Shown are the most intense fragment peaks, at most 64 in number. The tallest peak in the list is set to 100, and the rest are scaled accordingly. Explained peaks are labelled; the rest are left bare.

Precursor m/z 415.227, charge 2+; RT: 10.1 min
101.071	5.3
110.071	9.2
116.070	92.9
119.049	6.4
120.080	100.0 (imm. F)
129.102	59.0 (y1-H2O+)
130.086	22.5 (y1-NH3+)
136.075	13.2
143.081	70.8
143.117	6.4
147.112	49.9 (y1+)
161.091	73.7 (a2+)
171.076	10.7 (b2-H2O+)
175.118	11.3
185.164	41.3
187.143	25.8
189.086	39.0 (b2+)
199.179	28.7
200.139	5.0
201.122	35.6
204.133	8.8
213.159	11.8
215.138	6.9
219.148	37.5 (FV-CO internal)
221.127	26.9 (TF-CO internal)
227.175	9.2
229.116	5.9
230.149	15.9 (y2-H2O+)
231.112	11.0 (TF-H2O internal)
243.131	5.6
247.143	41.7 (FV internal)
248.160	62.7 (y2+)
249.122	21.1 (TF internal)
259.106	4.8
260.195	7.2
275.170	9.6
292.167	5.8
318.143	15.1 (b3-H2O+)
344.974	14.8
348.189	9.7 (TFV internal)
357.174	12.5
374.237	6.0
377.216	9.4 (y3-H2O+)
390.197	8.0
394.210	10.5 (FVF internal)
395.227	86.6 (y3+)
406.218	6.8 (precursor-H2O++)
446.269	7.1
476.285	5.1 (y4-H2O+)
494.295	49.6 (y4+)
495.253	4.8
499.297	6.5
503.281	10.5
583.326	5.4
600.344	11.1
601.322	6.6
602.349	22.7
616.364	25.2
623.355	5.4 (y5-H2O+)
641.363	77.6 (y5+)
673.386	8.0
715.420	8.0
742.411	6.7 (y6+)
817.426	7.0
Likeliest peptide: STFVFTK - 0.99
Mods: none; Matched intensity: 59%; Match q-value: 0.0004; Protein's organism: Dictyostelium discoideum; Observed mass: 828.439 Da; Stretches of unproven order: none

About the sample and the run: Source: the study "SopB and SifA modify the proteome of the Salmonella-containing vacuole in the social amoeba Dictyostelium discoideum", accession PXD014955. Species listed for the study: Dictyostelium discoideum and Salmonella enterica subsp. enterica serovar Typhimurium str. 14028S. Recorded for this sample: fraction: gel slice 3. Cleaved with trypsin. Peptides were fragmented with HCD and the spectra were recorded on Q Exactive.